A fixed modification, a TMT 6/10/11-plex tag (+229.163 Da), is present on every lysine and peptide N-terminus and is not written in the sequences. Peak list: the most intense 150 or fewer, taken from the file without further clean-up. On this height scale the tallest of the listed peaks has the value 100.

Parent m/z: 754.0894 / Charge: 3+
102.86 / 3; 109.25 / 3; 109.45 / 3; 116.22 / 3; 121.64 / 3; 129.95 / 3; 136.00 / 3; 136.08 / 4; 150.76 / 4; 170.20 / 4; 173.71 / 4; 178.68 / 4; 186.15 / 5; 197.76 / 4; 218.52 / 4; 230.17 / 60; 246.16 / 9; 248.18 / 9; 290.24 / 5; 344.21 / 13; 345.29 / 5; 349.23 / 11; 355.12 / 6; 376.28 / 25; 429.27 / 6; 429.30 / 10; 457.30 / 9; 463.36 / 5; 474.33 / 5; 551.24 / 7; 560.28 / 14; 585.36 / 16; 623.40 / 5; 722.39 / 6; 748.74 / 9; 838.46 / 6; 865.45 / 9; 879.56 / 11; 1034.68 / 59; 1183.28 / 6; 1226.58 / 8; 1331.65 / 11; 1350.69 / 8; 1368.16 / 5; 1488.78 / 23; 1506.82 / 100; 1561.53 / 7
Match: NLQPQGDEDPGKFK
How sure: 0.90
Mass error: -0.2 ppm
Cleavages seen: 5 of 13
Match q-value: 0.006
Stretches of unproven order: P4-D9, P10-F13
Peak labels: 230.17 tag ion, 1034.68 y5, 376.28 y1, 585.36 b3, 344.21 b1, 429.30 a2, 457.30 b2, 1226.58 b9, 838.46 y11 2+

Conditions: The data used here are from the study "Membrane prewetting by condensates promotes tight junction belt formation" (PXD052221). The sample was prepared from Canis lupus familiaris. Sample conditions: strain: MDCK-II. Enzyme: trypsin. MS instrument: Orbitrap Fusion Lumos.